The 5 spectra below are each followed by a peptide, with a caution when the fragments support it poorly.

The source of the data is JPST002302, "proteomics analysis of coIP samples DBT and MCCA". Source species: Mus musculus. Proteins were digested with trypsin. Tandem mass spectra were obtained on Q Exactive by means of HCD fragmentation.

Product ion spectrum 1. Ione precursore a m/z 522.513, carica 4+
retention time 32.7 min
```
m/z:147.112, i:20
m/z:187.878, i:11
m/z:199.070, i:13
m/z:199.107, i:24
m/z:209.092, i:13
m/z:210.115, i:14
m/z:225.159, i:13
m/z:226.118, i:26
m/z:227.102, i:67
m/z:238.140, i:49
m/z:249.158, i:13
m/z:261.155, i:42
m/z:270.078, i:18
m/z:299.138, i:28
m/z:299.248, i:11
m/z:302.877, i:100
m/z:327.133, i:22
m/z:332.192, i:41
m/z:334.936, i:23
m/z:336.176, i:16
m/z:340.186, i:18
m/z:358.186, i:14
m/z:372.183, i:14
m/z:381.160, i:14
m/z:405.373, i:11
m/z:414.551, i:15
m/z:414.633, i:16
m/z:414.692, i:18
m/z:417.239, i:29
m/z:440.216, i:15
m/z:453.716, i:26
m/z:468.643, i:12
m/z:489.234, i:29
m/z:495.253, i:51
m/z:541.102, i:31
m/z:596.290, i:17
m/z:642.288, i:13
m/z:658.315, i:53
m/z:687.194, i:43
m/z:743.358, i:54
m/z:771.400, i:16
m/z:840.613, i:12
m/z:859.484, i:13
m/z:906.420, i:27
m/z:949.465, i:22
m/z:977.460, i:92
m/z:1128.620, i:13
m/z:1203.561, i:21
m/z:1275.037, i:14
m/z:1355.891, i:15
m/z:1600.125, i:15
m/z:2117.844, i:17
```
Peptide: (ac)-RHPYFYAPELLYYANK (85%)
Monoisotopic mass: 2086.0312 Da | Species: Bos taurus | Measured neutral mass: 2086.023 Da | Stretches of unproven order: R1-H2, P3-Y4, P8-E9
Ion assignments:
147.112: y1
261.155: y2
332.192: y3
336.176: b2
340.186: PEL internal
372.183: b5(2+)
440.216: LYY internal
453.716: b6(2+)
489.234: b7(2+)
495.253: y4
596.290: b4
642.288: PYFYA internal
658.315: y5
743.358: b5
771.400: y6
906.420: b6
949.465: a7
977.460: b7
1203.561: b9

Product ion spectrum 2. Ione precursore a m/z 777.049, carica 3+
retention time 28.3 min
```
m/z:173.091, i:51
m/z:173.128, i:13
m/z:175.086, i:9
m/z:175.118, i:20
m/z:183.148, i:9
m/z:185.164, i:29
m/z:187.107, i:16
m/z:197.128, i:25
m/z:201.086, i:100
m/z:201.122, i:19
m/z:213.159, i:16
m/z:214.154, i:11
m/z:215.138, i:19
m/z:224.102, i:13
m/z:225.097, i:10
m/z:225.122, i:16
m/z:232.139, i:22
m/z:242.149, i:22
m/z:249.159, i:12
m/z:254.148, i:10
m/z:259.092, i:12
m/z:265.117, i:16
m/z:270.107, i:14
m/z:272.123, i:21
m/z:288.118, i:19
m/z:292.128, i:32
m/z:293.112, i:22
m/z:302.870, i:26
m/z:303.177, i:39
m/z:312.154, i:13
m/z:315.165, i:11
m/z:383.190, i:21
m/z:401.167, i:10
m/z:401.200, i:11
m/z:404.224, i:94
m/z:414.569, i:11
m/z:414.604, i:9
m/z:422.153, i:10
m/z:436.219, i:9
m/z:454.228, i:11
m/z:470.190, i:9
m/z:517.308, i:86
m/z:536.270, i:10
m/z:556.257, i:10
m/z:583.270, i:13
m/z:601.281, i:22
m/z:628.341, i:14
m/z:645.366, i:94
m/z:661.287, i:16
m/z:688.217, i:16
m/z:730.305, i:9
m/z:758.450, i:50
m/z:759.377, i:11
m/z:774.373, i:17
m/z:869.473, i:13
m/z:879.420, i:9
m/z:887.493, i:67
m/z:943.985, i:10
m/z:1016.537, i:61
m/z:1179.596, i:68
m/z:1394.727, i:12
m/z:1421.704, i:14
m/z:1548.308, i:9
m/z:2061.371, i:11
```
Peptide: DEAEALYQTKYQ(deam)ELQITAGR at M+1 (90%)
Monoisotopic mass: 2327.1281 Da | Measured neutral mass: 2328.125 Da (M+1 peak) | Stretches of unproven order: D1-K10
Ion assignments:
173.091: TA internal
175.118: y1
197.128: IT-H2O internal
201.086: EA internal
214.154: LQ-CO internal
215.138: IT internal
232.139: y2
242.149: LQ internal
259.092: Q(deam)E internal
265.117: YQ(deam)-CO internal
272.123: AEA internal
288.118: a3
292.128: YQ internal
293.112: YQ(deam) internal
303.177: y3
401.167: EAEA internal
404.224: y4
422.153: YQ(deam)E internal
517.308: y5
628.341: y6-NH3
645.366: y6
758.450: y7
887.493: y8
1016.537: y9
1179.596: y10

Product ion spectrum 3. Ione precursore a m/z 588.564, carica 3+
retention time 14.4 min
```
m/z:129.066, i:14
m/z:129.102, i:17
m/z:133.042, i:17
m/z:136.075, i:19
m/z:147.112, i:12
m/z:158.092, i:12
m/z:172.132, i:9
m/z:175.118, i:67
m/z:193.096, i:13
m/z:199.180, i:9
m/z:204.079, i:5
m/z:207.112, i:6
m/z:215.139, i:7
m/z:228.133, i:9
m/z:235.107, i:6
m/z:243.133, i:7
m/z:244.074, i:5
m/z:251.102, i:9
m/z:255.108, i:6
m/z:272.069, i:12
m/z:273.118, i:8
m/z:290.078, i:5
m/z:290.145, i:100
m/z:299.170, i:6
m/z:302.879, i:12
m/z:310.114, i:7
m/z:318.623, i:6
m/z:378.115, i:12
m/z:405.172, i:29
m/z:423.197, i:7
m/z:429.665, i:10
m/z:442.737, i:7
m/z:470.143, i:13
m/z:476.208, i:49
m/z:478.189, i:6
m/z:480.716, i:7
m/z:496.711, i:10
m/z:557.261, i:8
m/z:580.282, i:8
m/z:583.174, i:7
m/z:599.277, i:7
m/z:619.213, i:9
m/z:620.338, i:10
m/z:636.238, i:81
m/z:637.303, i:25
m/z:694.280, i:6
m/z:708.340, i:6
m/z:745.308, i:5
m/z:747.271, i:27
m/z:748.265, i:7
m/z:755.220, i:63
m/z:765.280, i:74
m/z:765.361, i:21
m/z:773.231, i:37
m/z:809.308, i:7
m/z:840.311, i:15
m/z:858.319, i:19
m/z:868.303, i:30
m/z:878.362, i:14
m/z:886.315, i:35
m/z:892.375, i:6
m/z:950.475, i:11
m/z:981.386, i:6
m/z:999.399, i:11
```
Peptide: none found
Measured neutral mass: 1762.670 Da

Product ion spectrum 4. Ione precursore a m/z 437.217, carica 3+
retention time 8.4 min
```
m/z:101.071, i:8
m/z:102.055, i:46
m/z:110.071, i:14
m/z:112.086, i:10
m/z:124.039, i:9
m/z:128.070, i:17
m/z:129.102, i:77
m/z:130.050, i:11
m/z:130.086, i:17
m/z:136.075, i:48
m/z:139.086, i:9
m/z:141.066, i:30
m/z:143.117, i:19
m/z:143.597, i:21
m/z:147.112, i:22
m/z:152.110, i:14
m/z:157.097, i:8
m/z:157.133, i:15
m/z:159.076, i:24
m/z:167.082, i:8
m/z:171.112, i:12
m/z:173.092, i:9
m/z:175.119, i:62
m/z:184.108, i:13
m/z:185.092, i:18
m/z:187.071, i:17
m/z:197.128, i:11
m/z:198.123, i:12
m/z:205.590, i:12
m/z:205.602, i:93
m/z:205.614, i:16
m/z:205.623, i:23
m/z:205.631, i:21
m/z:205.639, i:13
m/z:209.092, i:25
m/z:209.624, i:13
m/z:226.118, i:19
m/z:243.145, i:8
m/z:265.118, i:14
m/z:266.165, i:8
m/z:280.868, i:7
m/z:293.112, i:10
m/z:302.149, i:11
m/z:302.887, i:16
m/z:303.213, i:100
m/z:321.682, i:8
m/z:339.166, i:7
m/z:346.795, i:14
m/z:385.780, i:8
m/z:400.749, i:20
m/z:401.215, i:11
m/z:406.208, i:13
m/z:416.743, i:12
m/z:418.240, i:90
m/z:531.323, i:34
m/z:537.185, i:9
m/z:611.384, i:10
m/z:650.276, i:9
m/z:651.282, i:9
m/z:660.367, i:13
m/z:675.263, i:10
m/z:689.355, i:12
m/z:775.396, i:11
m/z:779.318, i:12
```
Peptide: NKYEDEIN(deam)KR (95%)
Monoisotopic mass: 1308.6310 Da | Measured neutral mass: 1308.629 Da | Stretches of unproven order: N1-K2
Ion assignments:
102.055: immonium E
112.086: immonium R-NH3
136.075: immonium Y
143.597: y2-NH3(2+)
152.110: y2(2+)
175.119: y1
209.624: y3(2+)
226.118: b2-NH3
243.145: b2
266.165: y4(2+)
302.149: y7(3+)
303.213: y2
321.682: y5-H2O(2+)
401.215: y3-NH3
406.208: b3
418.240: y3
531.323: y4
537.185: YEDE internal
650.276: b5
660.367: y5
775.396: y6
779.318: b6

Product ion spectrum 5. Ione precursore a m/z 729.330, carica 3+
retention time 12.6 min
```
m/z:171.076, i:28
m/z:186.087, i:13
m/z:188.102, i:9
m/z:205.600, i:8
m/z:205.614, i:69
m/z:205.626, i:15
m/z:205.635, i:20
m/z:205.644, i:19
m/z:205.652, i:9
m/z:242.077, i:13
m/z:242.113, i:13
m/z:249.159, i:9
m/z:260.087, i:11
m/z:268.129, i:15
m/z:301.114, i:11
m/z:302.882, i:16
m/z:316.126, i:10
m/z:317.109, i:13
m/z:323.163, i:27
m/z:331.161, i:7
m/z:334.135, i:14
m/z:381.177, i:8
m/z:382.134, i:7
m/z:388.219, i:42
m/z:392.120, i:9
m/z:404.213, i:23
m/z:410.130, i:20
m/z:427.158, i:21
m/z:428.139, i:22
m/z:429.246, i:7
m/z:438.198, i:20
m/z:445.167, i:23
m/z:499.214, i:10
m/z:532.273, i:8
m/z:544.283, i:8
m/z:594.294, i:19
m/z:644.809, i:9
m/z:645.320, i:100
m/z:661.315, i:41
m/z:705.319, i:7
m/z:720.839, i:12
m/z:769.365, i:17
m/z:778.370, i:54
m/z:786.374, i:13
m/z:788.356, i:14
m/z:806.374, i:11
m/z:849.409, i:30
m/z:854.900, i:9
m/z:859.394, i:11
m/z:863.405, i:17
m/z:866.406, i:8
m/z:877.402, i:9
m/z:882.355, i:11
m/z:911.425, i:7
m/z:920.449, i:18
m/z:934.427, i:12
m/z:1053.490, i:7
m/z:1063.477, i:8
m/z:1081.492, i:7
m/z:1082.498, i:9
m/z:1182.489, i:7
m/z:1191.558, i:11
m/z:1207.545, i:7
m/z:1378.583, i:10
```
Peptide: GSDGQP(ox)GP(ox)P(ox)GPP(ox)GTAGFP(ox)GSP(ox)GAK (20%); or GSDGQP(ox)GPP(ox)GP(ox)P(ox)GTAGFP(ox)GSP(ox)GAK (20%)
The fragments leave the site open.
Measured neutral mass: 2184.968 Da
Ion assignments (top candidate):
242.077: b3-H2O
242.113: P(ox)GA internal
260.087: b3
268.129: P(ox)GP internal
301.114: DGQ internal
317.109: b4
323.163: y7(2+)
381.177: P(ox)P(ox)GP internal
388.219: y4
427.158: b5-H2O
428.139: b5-NH3
438.198: P(ox)GPP(ox)G internal
445.167: b5
499.214: P(ox)GSP(ox)GA internal
532.273: y6
644.809: y14(2+)
645.320: y7
720.839: y16-H2O(2+)
786.374: y17(2+)
806.374: y18-NH3(2+)
849.409: y9
920.449: y10
1191.558: y13